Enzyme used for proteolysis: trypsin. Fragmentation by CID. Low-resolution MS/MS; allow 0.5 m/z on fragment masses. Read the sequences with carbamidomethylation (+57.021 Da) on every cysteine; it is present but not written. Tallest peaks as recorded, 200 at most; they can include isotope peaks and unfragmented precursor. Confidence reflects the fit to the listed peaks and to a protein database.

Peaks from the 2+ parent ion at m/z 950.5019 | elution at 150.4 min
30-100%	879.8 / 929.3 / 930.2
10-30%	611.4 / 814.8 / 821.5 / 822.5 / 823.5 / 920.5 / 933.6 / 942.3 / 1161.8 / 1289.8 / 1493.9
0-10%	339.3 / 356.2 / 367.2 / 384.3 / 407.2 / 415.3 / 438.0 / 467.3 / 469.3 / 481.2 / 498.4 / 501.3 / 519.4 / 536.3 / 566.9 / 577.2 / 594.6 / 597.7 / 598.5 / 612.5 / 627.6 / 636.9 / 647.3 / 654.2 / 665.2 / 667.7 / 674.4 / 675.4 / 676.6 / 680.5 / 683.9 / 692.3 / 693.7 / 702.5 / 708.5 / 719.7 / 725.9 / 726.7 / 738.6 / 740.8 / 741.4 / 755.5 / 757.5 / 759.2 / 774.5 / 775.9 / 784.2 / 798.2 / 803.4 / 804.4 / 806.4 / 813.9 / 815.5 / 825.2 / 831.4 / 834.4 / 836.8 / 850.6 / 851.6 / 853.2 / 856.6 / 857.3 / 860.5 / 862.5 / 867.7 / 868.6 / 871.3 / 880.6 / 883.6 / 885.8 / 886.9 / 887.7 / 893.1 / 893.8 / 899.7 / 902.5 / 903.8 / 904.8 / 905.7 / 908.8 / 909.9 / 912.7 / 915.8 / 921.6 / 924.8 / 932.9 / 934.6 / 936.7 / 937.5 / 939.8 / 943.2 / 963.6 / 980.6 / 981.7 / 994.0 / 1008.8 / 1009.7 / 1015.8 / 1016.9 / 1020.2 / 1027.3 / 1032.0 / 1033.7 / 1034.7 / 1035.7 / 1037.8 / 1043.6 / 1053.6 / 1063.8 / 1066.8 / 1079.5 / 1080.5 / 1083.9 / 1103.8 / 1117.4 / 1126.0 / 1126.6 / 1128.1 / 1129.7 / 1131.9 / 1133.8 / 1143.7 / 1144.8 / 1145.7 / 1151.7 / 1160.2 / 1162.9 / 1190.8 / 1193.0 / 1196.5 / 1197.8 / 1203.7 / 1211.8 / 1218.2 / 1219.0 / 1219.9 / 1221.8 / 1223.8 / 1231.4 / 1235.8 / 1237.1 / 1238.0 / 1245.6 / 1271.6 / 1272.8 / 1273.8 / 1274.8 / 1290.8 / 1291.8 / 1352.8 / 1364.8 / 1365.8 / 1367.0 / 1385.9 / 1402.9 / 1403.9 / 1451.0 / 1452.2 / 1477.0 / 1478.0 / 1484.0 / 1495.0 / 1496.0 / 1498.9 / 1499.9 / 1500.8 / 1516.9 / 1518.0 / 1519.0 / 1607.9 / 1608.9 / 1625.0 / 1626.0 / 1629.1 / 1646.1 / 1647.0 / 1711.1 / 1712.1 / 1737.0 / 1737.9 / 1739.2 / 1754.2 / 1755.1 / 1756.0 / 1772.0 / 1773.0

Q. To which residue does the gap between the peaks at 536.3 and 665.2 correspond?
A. Gap of 128.9 observed, consistent with residue mass 129.0 for glutamate (E).

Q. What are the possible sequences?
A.
- [+43.0058]-VIQNIQQIVREEMEK, 90%

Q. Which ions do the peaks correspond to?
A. {"407.2": "y3", "536.3": "y4", "665.2": "y5", "821.5": "y6", "920.5": "y7", "1033.7": "y8", "1161.8": "y9", "1289.8": "y10", "1402.9": "y11", "1516.9": "y12", "879.8": "y14(2+)", "498.4": "b4", "611.4": "b5", "867.7": "b7", "980.6": "b8", "1235.8": "b10", "1364.8": "b11", "1493.9": "b12", "1625.0": "b13", "1754.2": "b14", "803.4": "y6-18", "902.5": "y7-18", "1143.7": "y9-18", "1498.9": "y12-18", "1499.9": "y12-17", "367.2": "b3-17", "594.6": "b5-17", "850.6": "b7-17", "963.6": "b8-17", "1477.0": "b12-17", "1607.9": "b13-17", "1737.0": "b14-17", "356.2": "a3", "612.5": "b5 isotope", "822.5": "y6 isotope", "851.6": "b7-17 isotope", "921.6": "y7 isotope", "1162.9": "y9 isotope", "1290.8": "y10 isotope", "1365.8": "b11 isotope", "1478.0": "b12-17 isotope", "1495.0": "b12 isotope", "1500.8": "y12-17 isotope", "1518.0": "y12 isotope", "1608.9": "b13-17 isotope", "1626.0": "b13 isotope", "1737.9": "b14-17 isotope", "1755.1": "b14 isotope"}

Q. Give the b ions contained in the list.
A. b4, b5, b7, b8, b10, b11, b12, b13 and b14.